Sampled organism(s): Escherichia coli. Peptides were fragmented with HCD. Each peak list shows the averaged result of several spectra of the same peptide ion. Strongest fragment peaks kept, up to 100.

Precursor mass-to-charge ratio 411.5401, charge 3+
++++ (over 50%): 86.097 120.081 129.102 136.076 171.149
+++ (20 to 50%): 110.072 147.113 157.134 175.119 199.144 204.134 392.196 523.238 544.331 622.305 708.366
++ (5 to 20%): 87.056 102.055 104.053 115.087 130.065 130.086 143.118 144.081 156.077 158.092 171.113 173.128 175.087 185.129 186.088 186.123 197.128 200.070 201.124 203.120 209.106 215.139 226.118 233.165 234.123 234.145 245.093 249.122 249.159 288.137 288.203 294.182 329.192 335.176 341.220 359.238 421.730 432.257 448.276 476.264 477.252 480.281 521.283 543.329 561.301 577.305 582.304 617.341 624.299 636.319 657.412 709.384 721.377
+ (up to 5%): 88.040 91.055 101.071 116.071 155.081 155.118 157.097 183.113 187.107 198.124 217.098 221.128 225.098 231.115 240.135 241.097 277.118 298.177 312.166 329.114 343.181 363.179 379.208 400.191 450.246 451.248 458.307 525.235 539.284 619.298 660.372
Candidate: NFEPQHSVFK
Reliability: confident, 99%
Calculated monoisotopic mass: 1231.5986 Da
Matched intensity: 23%
Backbone bonds with an ion: 6 of 9
Organism: Escherichia coli
Order not shown by the fragments: N1-E3, P4-Q5
Fragment assignments: 147.113 [y1], 294.182 [y2], 197.128 [y3++], 480.281 [y4], 617.341 [y5], 421.730 [y7++], 129.102 [y1-H2O], 130.086 [y1-NH3], 245.093 [b2-NH3], 87.056 [a1], 234.123 [a2], 101.071 [imm(Q)], 102.055 [imm(E)], 110.072 [imm(H)], 120.081 [imm(F)]